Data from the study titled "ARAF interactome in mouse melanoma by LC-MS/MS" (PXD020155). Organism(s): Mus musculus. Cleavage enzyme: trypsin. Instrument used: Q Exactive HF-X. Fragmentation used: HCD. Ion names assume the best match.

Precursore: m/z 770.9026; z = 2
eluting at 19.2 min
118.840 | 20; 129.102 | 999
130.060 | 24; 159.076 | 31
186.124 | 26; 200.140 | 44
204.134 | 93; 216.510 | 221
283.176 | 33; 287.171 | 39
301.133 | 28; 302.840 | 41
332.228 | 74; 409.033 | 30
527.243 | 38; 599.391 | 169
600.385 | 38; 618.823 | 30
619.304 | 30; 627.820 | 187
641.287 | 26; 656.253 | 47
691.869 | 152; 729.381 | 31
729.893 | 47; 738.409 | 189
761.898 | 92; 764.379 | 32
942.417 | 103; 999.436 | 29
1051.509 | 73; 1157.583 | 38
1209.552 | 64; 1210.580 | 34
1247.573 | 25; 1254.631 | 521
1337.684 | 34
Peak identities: y2 +GK (204.134), y3 +K (332.228), y6 +GPL (599.391), y11 (1157.583), y12 +P (1254.631), y12^2 (627.820), y13^2 +K (691.869), b2 +SA (159.076), b3 +K (287.171), b9 (942.417), b10 +G (999.436), b13 +PLK (1337.684), y1-18 (129.102), y2-18 (186.124), y12-18^2 (618.823), y12-17^2 (619.304), precursor-18^2 (761.898), internal-AK (200.140), internal-KPG (283.176), internal-PGQEED (656.253)
Likeliest peptide: SAKPGQEEDGPLKGK 99%
Mods: none | Molecular formula: C65H109N19O24 | Calculated mass: 1539.7893 Da | Precursor error: +0.9 ppm | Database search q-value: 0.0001 | Species: Mus musculus | Measured neutral mass: 1539.791 Da | Residues the ladder does not order: S1-A2, G5-D9, P11-L12, G14-K15